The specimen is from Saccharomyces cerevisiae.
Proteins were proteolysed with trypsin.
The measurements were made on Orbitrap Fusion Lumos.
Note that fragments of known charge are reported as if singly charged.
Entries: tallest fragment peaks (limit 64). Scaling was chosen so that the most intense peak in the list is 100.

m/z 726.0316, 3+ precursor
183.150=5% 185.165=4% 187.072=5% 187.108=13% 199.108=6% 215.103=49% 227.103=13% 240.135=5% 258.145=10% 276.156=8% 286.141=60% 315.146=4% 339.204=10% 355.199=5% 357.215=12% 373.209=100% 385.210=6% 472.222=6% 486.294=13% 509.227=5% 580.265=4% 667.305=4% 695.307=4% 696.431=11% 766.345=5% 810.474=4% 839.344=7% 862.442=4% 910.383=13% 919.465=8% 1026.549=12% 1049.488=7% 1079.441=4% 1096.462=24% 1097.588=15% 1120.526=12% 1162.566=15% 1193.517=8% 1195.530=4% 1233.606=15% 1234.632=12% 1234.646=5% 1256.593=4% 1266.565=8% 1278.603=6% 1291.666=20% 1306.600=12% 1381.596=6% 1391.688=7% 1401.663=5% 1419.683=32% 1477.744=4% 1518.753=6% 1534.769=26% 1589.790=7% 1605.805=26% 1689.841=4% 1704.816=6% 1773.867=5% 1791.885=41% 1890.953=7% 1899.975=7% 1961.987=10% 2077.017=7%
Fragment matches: y2 +EK = 276.156, y3 +P = 373.209, y3++ = 187.108, y4 +L = 486.294, y6 +PL = 696.431, y7 +N = 810.474, y9 +SE = 1026.549, y10 +A = 1097.588, y11 +H = 1234.646, y12 +G = 1291.666, y13 +W = 1477.744, y14 +G = 1534.769, y15 +A = 1605.805, y16 +W = 1791.885, y17 +V = 1890.953, y18 +A = 1961.987, y19 +D = 2077.017, b2 +VD = 215.103, b3 +A = 286.141, b4 +V = 385.210, y3-H2O = 355.199, y16-H2O = 1773.867, a3 = 258.145, a4 = 357.215, internal DA = 187.072, internal PE-CO = 199.108, internal PE = 227.103, internal WAG = 315.146, internal DAVW = 472.222
Assignment: VDAVWAGWGHASENPLLPEK
Assignment confidence: 99%
Also possible: none
Calculated mass: 2175.0749 Da
Precursor mass error: -0.9 ppm
Intensity explained: 64%
Bonds covered: 16 of 19
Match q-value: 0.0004
Organism: Saccharomyces cerevisiae
Peptide ends: one end was not made by the enzyme
Residues the ladder does not order: S12-E13, P15-L16, E19-K20